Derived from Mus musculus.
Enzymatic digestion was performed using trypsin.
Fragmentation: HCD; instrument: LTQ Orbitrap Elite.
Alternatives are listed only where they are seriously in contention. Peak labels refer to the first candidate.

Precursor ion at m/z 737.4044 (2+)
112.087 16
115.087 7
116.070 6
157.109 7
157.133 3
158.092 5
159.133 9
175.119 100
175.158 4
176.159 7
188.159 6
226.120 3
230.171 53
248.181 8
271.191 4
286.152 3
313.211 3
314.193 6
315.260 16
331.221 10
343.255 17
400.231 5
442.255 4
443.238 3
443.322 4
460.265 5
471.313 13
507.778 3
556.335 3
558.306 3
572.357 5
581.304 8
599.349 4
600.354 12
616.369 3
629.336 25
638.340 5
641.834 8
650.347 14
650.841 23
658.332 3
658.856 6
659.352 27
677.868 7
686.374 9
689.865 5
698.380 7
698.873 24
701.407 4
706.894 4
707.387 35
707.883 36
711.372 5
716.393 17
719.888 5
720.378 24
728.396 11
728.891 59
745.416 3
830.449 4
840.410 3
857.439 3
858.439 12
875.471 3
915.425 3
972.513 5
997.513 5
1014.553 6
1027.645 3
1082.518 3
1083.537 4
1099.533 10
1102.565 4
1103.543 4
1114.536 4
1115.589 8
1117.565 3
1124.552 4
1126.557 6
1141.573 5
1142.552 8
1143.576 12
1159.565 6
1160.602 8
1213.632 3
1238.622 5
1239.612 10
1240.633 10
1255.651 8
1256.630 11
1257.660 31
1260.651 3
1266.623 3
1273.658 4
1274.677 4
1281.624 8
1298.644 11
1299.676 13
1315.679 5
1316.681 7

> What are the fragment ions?
175.119 [y1 +R] | 331.221 [y2 +R] | 460.265 [y3 +E] | 616.369 [y4 +R] | 745.416 [y5 +E] | 343.255 [b1 +(+229.16)-L] | 471.313 [b2 +Q] | 600.354 [b3 +E] | 858.439 [b5 +EE] | 1014.553 [b6 +R] | 507.778 [b6^2] | 1143.576 [b7 +E] | 1299.676 [b8 +R] | 650.347 [b8^2] | 157.109 [y1-H2O] | 158.092 [y1-NH3] | 313.211 [y2-H2O] | 314.193 [y2-NH3] | 442.255 [y3-H2O] | 443.238 [y3-NH3] | 599.349 [y4-NH3] | 857.439 [y6-NH3] | 1114.536 [y8-NH3] | 997.513 [b6-NH3] | 1126.557 [b7-NH3] | 641.834 [b8-NH3^2] | 315.260 [a1] | 443.322 [a2] | 572.357 [a3] | 830.449 [a5] | 1115.589 [a7] | 728.396 [prec-H2O^2] | 728.891 [prec-NH3^2] | 112.087 [immonium R-NH3] | 230.171 [cleaved tag]

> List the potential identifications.
(+229.16)-LQEEERERR
Confidence: 0.99

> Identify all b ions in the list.
b1, b2, b3, b5, b6, b7 and b8.

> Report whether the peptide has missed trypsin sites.
The peptide has 2, after R6 and R8.

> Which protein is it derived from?
Small ribosomal subunit protein eS17 (Rps17, P63276), residues 73 to 81.

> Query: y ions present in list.
y1, y2, y3, y4 and y5.